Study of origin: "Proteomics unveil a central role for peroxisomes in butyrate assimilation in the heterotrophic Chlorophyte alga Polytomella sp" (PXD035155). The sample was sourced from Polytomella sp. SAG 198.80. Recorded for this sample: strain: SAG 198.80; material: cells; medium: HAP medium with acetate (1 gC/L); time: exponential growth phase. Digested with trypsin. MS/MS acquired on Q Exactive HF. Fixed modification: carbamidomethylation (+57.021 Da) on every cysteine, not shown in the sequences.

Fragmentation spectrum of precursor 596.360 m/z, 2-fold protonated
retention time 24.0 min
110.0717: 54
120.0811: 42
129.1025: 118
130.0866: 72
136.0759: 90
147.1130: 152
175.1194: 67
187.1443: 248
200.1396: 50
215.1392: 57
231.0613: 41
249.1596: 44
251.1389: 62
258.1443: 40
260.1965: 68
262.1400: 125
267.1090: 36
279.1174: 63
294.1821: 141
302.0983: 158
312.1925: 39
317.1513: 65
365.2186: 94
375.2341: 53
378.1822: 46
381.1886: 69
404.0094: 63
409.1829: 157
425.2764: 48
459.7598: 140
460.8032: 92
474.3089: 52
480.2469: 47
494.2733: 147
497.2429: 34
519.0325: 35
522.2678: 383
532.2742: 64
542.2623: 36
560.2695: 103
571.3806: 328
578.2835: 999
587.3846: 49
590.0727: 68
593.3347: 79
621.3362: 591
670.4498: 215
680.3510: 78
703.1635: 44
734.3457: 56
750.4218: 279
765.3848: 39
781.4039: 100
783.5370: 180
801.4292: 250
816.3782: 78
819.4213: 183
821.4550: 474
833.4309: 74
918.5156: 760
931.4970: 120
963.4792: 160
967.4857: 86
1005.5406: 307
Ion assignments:
mz,ion
147.1130,y1+
260.1965,y2+
571.3806,y5+
670.4498,y6+
783.5370,y7+
460.8032,y8++
409.1829,b4+
522.2678,b5+
621.3362,b6+
129.1025,y1-H2O+
130.0866,y1-NH3+
801.4292,b8-H2O+
381.1886,a4+
494.2733,a5+
294.1821,internal PTL-H2O
312.1925,internal PTL
425.2764,internal PTLL
110.0717,Imm-H
ID: AAEHLVPTLLK
Estimated confidence: near certain, 99%
Formula: C55H94N14O15
Explained intensity: 34%
Backbone bonds with an ion: 6 of 10
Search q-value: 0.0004
Source protein: Importin N-terminal domain-containing protein (PPAR00522_LOCUS17982, A0A7S0VBW1)
Order not shown by the fragments: A1-E3, P7-L9